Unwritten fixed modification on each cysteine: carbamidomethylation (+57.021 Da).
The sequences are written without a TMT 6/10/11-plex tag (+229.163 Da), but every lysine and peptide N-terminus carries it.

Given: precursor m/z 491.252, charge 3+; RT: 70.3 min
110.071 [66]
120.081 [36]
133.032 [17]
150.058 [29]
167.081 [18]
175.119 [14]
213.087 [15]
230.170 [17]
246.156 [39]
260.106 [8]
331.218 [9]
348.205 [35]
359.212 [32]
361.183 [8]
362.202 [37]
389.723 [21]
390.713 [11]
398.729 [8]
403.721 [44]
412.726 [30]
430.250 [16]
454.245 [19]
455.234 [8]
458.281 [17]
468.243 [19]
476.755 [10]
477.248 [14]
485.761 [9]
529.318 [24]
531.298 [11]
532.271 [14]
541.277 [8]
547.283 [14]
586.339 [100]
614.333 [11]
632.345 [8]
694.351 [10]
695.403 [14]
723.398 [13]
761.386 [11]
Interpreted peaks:
y1: 150.058
b1: 359.212
b2: 458.281
b3: 529.318
b4: 586.339
b5: 723.398
b5++: 362.202
b6++: 412.726
b7++: 477.248
b8++: 541.277
y2-H2O: 260.106
b6-H2O++: 403.721
b7-H2O++: 468.243
b8-H2O++: 532.271
a1: 331.218
a5: 695.403
immonium H: 110.071
intact tag: 230.170
Peptide call: EVAGHTEQLQM [secure]
Mods: only the fixed ones; Chemical formula: C59[13C]4H103N16[15N]O21S; Calculated mass: 1470.7340 Da; Matched intensity: 59%; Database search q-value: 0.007; Protein's organism: Homo sapiens; Specificity: one end was not made by the enzyme; Order taken from the database: L9-Q10

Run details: Origin (species): Homo sapiens. Sample details: strain: KKU-213; material: biliary tract cancer cells; extract: whole proteome. Protease used: trypsin. Note that the instrument was Q Exactive.